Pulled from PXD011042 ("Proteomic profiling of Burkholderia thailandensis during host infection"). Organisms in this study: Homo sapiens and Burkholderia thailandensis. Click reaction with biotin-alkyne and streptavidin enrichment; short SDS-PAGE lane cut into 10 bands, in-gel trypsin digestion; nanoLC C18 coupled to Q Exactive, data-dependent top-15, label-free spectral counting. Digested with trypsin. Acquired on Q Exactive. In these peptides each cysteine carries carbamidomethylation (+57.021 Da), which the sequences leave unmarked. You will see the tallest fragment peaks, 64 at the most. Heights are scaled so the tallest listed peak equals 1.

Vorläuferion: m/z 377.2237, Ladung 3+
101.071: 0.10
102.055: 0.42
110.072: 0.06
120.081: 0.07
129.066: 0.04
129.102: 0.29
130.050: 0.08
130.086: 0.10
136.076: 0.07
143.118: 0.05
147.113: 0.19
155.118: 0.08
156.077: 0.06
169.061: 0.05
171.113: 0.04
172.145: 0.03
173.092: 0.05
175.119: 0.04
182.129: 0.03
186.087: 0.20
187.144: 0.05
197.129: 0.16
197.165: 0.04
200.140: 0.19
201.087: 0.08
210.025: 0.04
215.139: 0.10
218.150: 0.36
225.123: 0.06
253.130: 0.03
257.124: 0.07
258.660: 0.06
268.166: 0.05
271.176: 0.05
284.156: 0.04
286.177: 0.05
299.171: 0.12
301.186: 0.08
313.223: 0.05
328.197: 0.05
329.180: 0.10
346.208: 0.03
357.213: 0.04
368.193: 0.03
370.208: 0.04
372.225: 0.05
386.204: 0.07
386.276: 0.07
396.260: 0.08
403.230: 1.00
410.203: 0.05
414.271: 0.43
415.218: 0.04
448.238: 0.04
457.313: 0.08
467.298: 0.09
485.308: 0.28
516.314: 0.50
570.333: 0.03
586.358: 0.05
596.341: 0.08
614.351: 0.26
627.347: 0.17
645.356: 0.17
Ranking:
- KATLAELGQAK	99%
Modified residues: none; Calculated monoisotopic mass: 1128.6503 Da; Intensity explained: 86%; Bond coverage: 9 of 10; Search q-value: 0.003; Protein: Chaperonin GroEL (groEL, P58723); Protein positions: 311-321; Species: Burkholderia thailandensis; Precursor neutral mass: 1128.649 Da; Specificity: one end was not made by the enzyme
Fragment annotation:
101.071: 0.10 [imm(Q)]
102.055: 0.42 [imm(E)]
110.072: 0.06 [n/a]
120.081: 0.07 [n/a]
129.066: 0.04 [n/a]
129.102: 0.29 [y(1)-H2O]
130.050: 0.08 [n/a]
130.086: 0.10 [y(1)-NH3]
136.076: 0.07 [n/a]
143.118: 0.05 [internal LG-CO]
147.113: 0.19 [y(1)]
155.118: 0.08 [n/a]
156.077: 0.06 [n/a]
169.061: 0.05 [n/a]
171.113: 0.04 [internal LG]
172.145: 0.03 [a(2)]
173.092: 0.05 [internal AT]
175.119: 0.04 [n/a]
182.129: 0.03 [b(2)-H2O]
186.087: 0.20 [internal GQ]
187.144: 0.05 [internal TL-CO]
197.129: 0.16 [internal TL-H2O]
197.165: 0.04 [n/a]
200.140: 0.19 [b(2)]
201.087: 0.08 [internal AE]
210.025: 0.04 [n/a]
215.139: 0.10 [internal TL]
218.150: 0.36 [y(2)]
225.123: 0.06 [n/a]
253.130: 0.03 [n/a]
257.124: 0.07 [internal GQA]
258.660: 0.06 [y(5)++]
268.166: 0.05 [internal ATL-H2O]
271.176: 0.05 [n/a]
284.156: 0.04 [n/a]
286.177: 0.05 [internal ATL]
299.171: 0.12 [internal LGQ]
301.186: 0.08 [b(3)]
313.223: 0.05 [n/a]
328.197: 0.05 [y(3)-H2O]
329.180: 0.10 [y(3)-NH3]
346.208: 0.03 [y(3)]
357.213: 0.04 [internal ATLA]
368.193: 0.03 [n/a]
370.208: 0.04 [internal LGQA]
372.225: 0.05 [n/a]
386.204: 0.07 [y(4)-NH3]
386.276: 0.07 [a(4)]
396.260: 0.08 [b(4)-H2O]
403.230: 1.00 [y(4)]
410.203: 0.05 [n/a]
414.271: 0.43 [b(4)]
415.218: 0.04 [internal TLAE]
448.238: 0.04 [n/a]
457.313: 0.08 [a(5)]
467.298: 0.09 [b(5)-H2O]
485.308: 0.28 [b(5)]
516.314: 0.50 [y(5)]
570.333: 0.03 [n/a]
586.358: 0.05 [a(6)]
596.341: 0.08 [b(6)-H2O]
614.351: 0.26 [b(6)]
627.347: 0.17 [y(6)-H2O]
645.356: 0.17 [y(6)]